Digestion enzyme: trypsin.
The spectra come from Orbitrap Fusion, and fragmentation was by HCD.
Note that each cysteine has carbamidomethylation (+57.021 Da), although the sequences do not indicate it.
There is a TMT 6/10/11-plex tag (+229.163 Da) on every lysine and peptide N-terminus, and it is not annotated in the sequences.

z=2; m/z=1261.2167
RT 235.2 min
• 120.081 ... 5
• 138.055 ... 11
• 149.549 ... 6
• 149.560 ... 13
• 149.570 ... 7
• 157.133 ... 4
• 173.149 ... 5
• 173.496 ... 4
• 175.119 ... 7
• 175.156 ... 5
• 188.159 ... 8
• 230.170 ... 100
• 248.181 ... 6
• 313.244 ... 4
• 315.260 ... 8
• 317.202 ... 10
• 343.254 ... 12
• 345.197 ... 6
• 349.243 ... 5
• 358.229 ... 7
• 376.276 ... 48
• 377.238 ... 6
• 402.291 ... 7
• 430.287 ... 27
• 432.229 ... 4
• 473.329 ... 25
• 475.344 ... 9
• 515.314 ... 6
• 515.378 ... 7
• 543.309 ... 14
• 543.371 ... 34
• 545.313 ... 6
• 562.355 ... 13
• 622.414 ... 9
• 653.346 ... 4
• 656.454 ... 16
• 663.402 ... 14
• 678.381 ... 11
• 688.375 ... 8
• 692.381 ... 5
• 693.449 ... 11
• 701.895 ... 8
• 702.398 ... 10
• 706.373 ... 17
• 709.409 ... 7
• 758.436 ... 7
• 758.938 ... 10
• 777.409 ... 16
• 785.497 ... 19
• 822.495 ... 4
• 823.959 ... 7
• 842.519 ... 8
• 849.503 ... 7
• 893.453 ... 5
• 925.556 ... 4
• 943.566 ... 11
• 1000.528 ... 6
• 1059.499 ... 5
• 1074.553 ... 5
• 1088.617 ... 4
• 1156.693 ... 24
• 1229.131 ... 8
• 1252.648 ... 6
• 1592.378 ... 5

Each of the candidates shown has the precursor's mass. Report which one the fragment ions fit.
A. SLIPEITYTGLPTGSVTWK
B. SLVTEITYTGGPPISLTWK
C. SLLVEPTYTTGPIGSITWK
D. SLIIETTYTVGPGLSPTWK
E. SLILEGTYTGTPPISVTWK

Answer: E (SLILEGTYTGTPPISVTWK).

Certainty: 99%
Interpreted peaks: [(230.170, "whole tag"), (317.202, "b1"), (376.276, "y1"), (402.291, "a2"), (430.287, "b2"), (515.378, "a3"), (543.371, "b3"), (562.355, "y2"), (656.454, "b4"), (663.402, "y3"), (785.497, "b5"), (842.519, "b6"), (849.503, "y5"), (925.556, "b7-H2O"), (943.566, "b7"), (1088.617, "b8-H2O"), (1156.693, "y8")]